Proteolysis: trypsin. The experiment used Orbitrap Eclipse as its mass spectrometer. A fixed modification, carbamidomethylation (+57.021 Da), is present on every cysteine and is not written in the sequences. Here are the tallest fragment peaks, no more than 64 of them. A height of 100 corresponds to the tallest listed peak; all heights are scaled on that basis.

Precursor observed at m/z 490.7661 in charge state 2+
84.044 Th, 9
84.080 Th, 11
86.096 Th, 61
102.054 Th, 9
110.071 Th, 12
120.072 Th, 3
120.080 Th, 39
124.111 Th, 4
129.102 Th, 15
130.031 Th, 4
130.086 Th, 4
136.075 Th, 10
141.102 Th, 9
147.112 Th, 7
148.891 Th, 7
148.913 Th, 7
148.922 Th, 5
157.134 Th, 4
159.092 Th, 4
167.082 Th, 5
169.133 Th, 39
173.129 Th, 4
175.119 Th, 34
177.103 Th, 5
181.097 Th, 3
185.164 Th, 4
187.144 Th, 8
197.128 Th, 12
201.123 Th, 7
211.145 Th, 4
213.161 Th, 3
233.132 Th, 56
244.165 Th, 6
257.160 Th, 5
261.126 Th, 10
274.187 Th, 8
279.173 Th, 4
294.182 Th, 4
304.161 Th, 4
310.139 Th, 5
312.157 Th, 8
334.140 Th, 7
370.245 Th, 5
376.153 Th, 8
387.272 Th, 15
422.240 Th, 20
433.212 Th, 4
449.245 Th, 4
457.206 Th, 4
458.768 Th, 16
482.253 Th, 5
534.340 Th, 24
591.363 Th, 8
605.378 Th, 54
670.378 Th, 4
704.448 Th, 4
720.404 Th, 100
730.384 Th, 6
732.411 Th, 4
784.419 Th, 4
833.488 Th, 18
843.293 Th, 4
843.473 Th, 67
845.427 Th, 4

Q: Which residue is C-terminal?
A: Arginine (R).

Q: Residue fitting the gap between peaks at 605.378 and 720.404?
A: Observed 115.026, residue mass 115.027, matched to aspartate (D).

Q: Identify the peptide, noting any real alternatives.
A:
1. M[+15.9949]LDAFLVR - 99%

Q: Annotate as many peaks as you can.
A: {"720.40": "y6", "86.10": "imm. L/I", "233.13": "a2", "605.38": "y5", "120.08": "imm. F", "175.12": "y1", "534.34": "y4", "833.49": "y7", "458.77": "prec-CH4SO^2+", "387.27": "y3", "197.13": "b2-CH4SO", "261.13": "b2", "376.15": "b3", "274.19": "y2", "312.16": "b3-CH4SO", "334.14": "int(DAF)", "482.25": "prec-NH3^2+", "257.16": "y2-NH3", "370.25": "y3-NH3", "185.16": "int(LV-CO)", "213.16": "int(LV)"}

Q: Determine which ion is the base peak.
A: m/z 720.404 is labelled y6, which refers to the last 6 residues (DAFLVR), charge 1+.

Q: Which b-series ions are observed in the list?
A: b2 and b3.

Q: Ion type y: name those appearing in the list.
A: y1, y2, y3, y4, y5, y6 and y7.